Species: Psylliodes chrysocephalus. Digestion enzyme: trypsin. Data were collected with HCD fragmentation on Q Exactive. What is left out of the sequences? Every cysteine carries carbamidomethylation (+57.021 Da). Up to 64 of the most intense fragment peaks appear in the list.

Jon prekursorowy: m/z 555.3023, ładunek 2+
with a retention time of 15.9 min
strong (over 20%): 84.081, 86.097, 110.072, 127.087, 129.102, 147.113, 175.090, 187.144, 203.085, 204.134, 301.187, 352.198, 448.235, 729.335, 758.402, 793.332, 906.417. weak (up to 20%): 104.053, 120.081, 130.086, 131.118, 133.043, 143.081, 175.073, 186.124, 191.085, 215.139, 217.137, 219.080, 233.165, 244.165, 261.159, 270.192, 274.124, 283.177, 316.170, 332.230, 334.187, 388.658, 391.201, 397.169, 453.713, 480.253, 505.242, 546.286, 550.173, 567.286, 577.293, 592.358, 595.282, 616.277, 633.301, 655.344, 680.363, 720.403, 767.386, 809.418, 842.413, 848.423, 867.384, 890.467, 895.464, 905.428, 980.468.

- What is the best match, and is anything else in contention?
    TIHGASIEPGK | 99%

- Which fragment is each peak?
  Imm-K-17 at 84.08, Imm-L/I at 86.10, Imm-H at 110.07, y1-18 at 129.10, y1-17 at 130.09, y1 at 147.11, y2-18 at 186.12, a2 at 187.14, y2 at 204.13, b2 at 215.14, y3-18 at 283.18, y3 at 301.19, b3-18 at 334.19, b3 at 352.20, y9^2 at 448.24, b5 at 480.25, b6 at 567.29, y8 at 758.40, b8 at 809.42, y9 at 895.46

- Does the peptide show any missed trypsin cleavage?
  The peptide contains none.

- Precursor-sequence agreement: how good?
  The deviation from the calculated m/z of 555.3011 is +2.1 ppm.